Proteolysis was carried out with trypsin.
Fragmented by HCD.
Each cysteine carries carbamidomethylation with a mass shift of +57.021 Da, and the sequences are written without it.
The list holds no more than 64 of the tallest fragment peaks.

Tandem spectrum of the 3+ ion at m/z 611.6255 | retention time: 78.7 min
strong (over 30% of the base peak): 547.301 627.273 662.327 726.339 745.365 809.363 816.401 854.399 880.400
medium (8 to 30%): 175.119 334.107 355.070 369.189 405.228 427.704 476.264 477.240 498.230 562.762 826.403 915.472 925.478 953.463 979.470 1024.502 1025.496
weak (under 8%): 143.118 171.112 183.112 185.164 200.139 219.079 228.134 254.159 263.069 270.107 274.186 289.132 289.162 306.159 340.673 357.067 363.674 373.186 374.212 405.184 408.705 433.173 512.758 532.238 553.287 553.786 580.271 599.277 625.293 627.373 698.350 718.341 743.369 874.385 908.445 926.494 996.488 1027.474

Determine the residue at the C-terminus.
Arginine, written R.

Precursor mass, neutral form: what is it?
In daltons, 1831.855, from (m/z − 1.00728) × 3.

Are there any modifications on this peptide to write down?
Yes. To report: oxidation on M10.

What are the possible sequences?
RPDEEVQVAM[Oxidation]DAAVMR
Probability: 99%
Could also be: none close

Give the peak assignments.
175.119 -> y1, 306.159 -> y2, 405.228 -> y3, 476.264 -> y4, 547.301 -> y5, 662.327 -> y6, 809.363 -> y7, 405.184 -> y7++, 880.400 -> y8, 979.470 -> y9, 254.159 -> b2, 369.189 -> b3, 498.230 -> b4, 627.273 -> b5, 726.339 -> b6, 363.674 -> b6++, 854.399 -> b7, 427.704 -> b7++, 953.463 -> b8, 477.240 -> b8++, 1024.502 -> b9, 512.758 -> b9++, 289.132 -> y2-NH3, 745.365 -> y7-CH4SO, 373.186 -> y7-CH4SO++, 816.401 -> y8-CH4SO, 915.472 -> y9-CH4SO, 599.277 -> a5, 698.350 -> a6, 826.403 -> a7, 925.478 -> a8, 143.118 -> int. VA-CO, 171.112 -> int. VA, 200.139 -> int. VQ-CO, 219.079 -> int. AM[Oxidation], 228.134 -> int. VQ, 263.069 -> int. M[Oxidation]D, 334.107 -> int. AM[Oxidation]D, 433.173 -> int. VAM[Oxidation]D